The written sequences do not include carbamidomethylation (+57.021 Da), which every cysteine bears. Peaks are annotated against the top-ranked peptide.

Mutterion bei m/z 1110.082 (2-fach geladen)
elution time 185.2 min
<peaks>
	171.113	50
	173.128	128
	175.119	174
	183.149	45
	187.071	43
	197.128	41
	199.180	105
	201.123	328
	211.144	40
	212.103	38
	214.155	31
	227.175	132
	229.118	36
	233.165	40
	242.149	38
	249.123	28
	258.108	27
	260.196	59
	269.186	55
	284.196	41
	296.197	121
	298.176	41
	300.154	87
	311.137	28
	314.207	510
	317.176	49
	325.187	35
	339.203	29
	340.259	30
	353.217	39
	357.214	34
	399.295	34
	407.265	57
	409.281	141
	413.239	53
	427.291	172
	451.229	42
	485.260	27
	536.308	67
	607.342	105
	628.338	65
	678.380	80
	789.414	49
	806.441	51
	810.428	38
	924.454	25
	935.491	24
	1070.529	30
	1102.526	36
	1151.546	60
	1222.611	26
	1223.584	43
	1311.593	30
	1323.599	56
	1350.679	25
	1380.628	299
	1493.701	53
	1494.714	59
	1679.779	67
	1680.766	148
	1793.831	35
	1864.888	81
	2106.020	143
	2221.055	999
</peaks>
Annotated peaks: 171.113: int(LG), 173.128: a2, 187.071: int(GE), 199.180: int(II-CO), 201.123: b2, 227.175: int(II), 258.108: int(EQ), 260.196: y2, 284.196: int(LLG), 296.197: b3-H2O, 300.154: int(LGE), 314.207: b3, 340.259: int(IIL), 399.295: a4, 407.265: y3, 409.281: b4-H2O, 413.239: int(LLGE), 427.291: b4, 536.308: y4, 607.342: y5, 678.380: y6, 789.414: y7-NH3, 806.441: y7, 935.491: y8, 1151.546: y10, 1323.599: y12, 1380.628: y13, 1493.701: y14, 1494.714: y14 isotope, 1679.779: y16
Top candidate: SIILLGEIGGDSEEQAAEFLK (highly likely)
PTMs: none; Elemental formula: C98H159N23O35; Explained intensity: 54%; Bonds covered: 15 of 20; Source protein: Succinate--CoA ligase [ADP/GDP-forming] subunit alpha, mitochondrial (G4VI16); Protein positions: 252-272; Protein's organism: Schistosoma mansoni

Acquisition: Source species: Schistosoma mansoni. Sample details: material: male head; time: adult, 45 days after mouse infection; sex: male. Proteolysis was carried out with trypsin.